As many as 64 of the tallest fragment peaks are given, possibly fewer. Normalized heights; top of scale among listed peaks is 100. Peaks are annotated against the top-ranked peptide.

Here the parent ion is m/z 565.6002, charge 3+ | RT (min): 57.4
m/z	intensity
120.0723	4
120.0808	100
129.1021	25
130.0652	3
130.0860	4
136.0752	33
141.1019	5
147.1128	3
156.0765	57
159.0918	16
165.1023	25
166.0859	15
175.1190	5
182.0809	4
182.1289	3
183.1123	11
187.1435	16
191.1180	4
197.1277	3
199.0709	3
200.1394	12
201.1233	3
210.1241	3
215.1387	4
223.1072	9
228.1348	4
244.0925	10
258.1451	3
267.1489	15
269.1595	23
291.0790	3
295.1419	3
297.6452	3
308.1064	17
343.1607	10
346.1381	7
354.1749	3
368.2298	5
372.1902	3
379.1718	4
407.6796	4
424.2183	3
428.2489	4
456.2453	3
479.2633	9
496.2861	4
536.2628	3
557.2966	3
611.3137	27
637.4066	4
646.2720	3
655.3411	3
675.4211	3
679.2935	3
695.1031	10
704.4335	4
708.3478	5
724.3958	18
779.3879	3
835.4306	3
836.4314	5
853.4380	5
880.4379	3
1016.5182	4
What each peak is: imm(F) (120.0808); imm(Y) (136.0752); y1+ (156.0765); int. QV-CO (200.1394); int. QV (228.1348); int. DQ (244.0925); y2+ (269.1595); y5-NH3++ (297.6452); b2+ (308.1064); int. DQV (343.1607); int. EK[GG]-H2O (354.1749); y3+ (368.2298); int. EK[GG] (372.1902); int. LDQV (456.2453); y4-NH3+ (479.2633); y4+ (496.2861); y5+ (611.3137); b4+ (679.2935); y6+ (724.3958); y7-H2O+ (835.4306); y7+ (853.4380); y8+ (1016.5182)
Hits: {"FC[Carbamidomethyl]EK[GG]YELDQVLH": 0.99}
Mods: carbamidomethylation on C2 and a diglycine remnant of ubiquitin on K4
Formula: C75H111N19O24S
Cleavages seen: 9 of 11
Protein: Inactive rhomboid protein 2 (Rhbdf2, Q80WQ6)
Taxon: Mus musculus
Neutral mass: 1693.779 Da
Stretches of unproven order: F1-C2, E3-K4

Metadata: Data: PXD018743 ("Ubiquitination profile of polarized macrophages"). The sample was prepared from Mus musculus. Protease for the digest: trypsin. For these measurements the instrument was Q Exactive and fragmentation was done by HCD.